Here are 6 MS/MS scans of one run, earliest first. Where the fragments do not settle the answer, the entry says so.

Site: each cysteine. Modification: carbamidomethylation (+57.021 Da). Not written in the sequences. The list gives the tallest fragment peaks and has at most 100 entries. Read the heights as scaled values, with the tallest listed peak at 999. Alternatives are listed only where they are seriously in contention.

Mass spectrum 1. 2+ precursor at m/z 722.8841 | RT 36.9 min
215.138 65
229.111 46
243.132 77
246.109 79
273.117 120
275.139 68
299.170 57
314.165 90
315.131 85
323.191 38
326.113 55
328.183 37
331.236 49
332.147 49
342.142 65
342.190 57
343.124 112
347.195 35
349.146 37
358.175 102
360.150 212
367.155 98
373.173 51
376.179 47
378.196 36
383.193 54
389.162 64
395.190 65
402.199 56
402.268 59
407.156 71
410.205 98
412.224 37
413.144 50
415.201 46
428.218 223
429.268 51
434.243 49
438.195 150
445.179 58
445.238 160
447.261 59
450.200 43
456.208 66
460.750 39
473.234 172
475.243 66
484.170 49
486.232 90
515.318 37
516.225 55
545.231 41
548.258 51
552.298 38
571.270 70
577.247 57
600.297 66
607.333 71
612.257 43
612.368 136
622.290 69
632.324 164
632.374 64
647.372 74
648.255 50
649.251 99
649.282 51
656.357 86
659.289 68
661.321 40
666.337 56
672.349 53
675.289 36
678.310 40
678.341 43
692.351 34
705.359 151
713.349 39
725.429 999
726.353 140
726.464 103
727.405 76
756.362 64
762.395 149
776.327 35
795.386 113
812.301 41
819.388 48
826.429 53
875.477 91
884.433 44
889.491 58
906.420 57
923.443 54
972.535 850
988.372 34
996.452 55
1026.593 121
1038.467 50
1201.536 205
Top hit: SSANLPLDSSALAAK
Confidence in the match: firm, 99%
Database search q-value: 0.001
Peak labels:
m/z 246.109: b3
m/z 273.117: internal SAN
m/z 299.170: internal ANL
m/z 342.142: b4-H2O
m/z 343.124: b4-NH3
m/z 360.150: b4
m/z 402.268: y4
m/z 445.238: a5
m/z 456.208: b5-NH3
m/z 473.234: b5
m/z 571.270: internal PLDSSA
m/z 647.372: y7
m/z 666.337: b7-NH3
m/z 762.395: y8
m/z 875.477: y9
m/z 972.535: y10
Apparently also in the isolation window: EIYDQYGEDALK (2+, m/z 722.33): b2 243.132, y6 632.324, b5 649.282, y7 795.386, y8 923.443, y9 1038.467, y10 1201.536

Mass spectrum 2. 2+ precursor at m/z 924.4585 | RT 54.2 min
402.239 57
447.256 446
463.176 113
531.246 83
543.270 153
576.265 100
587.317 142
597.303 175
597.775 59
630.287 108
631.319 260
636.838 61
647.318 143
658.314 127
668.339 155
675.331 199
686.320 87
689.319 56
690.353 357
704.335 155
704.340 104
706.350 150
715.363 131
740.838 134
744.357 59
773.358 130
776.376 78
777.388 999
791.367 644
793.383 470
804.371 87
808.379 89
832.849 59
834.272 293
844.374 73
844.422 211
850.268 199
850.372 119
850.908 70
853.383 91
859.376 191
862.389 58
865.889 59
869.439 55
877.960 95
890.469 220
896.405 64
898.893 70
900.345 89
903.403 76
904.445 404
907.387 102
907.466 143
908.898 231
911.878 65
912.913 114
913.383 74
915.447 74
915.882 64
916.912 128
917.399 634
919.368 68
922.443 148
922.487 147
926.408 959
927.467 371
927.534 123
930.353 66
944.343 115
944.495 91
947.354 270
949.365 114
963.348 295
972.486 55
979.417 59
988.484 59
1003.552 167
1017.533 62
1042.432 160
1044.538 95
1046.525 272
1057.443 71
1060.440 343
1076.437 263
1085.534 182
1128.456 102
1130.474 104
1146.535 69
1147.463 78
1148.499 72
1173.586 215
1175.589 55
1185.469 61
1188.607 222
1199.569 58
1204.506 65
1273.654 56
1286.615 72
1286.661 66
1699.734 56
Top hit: AEFDLVETVQENANLR
Confidence in the match: good, 90%
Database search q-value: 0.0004
Peak labels:
m/z 402.239: y3
m/z 463.176: b4
m/z 576.265: b5
m/z 587.317: y5
m/z 636.838: y11^2+
m/z 675.331: b6
m/z 776.376: a7
m/z 804.371: b7
m/z 844.422: y7
m/z 915.447: precursor-H2O^2+
m/z 1044.538: y9
m/z 1173.586: y10

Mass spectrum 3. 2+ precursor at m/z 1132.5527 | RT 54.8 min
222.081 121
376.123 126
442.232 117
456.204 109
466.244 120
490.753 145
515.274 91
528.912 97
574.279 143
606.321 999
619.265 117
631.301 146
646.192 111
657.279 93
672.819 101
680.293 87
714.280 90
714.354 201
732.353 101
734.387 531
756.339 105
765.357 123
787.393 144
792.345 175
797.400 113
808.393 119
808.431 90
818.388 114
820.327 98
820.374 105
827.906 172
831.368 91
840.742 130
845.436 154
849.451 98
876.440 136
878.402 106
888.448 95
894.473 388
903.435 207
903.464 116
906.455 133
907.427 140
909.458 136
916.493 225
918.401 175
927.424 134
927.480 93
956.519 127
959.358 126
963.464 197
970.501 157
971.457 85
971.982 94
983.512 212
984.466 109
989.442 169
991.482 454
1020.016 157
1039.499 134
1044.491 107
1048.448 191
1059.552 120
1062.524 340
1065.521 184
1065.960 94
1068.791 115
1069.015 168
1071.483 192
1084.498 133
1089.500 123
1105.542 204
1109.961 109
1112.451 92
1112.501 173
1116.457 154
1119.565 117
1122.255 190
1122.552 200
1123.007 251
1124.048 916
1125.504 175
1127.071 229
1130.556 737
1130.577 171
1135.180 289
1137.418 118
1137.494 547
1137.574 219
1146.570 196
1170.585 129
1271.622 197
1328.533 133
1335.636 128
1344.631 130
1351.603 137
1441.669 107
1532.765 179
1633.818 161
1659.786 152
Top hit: TSNSQLTLEDIADAAQPSGAFK
Confidence in the match: good, 90%
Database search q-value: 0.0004
Peak labels:
m/z 606.321: y6
m/z 631.301: b6
m/z 714.354: b7-H2O
m/z 732.353: b7
m/z 734.387: y7
m/z 808.393: y16-H2O^2+
m/z 845.436: b8
m/z 876.440: y9
m/z 991.482: y10
m/z 1044.491: y11-H2O
m/z 1062.524: y11
m/z 1071.483: b10-H2O
m/z 1089.500: b10
m/z 1124.048: precursor-NH3^2+
m/z 1441.669: b14-H2O
m/z 1532.765: y15
m/z 1633.818: y16

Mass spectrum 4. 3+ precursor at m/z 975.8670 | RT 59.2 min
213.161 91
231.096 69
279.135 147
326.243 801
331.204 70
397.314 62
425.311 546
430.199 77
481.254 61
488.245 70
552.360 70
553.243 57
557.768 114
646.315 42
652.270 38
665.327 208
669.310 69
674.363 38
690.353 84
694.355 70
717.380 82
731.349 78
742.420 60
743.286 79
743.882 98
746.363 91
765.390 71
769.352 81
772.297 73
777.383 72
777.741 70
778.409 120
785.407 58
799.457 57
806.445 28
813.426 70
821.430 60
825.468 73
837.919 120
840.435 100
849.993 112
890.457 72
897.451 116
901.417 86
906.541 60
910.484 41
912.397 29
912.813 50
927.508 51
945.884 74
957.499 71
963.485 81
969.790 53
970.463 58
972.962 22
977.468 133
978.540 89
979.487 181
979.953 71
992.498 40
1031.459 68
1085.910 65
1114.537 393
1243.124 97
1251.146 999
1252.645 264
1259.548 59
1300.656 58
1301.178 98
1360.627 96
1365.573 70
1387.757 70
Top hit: VLLVPIGTVIHLQEGEIPSQVENESPK
Confidence in the match: tentative, 60%
Peak labels:
m/z 213.161: b2
m/z 279.135: y5-NH3^2+
m/z 326.243: b3
m/z 331.204: y3
m/z 397.314: a4
m/z 425.311: b4
m/z 557.768: y10^2+
m/z 849.993: b16^2+
m/z 906.541: b17^2+
m/z 1114.537: y10
m/z 1251.146: y23^2+
m/z 1300.656: y24^2+

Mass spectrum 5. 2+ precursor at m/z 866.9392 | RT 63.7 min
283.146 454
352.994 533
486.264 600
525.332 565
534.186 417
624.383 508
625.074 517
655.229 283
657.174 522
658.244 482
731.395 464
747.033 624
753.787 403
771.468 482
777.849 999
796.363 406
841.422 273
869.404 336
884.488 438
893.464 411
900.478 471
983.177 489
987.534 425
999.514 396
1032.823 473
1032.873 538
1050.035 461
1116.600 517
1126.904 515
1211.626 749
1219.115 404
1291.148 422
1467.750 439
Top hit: VGSELMESEIQELLR
Confidence in the match: good, 90%
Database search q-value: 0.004
Peak labels:
m/z 486.264: b5
m/z 771.468: y6
m/z 987.534: y8
m/z 1116.600: y9

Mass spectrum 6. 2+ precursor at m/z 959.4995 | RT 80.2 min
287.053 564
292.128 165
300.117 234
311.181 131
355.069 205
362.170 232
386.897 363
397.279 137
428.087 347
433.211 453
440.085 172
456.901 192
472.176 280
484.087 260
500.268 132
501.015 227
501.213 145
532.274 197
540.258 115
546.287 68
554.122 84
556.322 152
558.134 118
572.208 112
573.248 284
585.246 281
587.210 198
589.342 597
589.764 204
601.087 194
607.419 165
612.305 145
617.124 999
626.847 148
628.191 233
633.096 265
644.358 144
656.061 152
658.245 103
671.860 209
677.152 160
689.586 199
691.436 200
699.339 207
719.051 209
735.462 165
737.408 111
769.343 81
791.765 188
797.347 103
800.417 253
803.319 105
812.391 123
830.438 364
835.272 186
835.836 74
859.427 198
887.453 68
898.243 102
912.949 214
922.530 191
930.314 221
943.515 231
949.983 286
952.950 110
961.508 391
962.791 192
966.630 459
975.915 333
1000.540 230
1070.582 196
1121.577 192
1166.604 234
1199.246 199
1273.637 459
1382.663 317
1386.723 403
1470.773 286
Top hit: DVFAVLASDGLWDVVSPK
Confidence in the match: good, 90%
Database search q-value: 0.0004
Peak labels:
m/z 362.170: b3
m/z 433.211: b4
m/z 532.274: b5
m/z 644.358: y6
m/z 830.438: y7
m/z 943.515: y8
m/z 1000.540: y9
m/z 1273.637: y12
m/z 1386.723: y13

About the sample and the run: The sample originates from Arabidopsis thaliana. Sample details: extract: IgG bead affinity purification, in-gel tryptic digest. Protease used: trypsin. Instrument: maXis.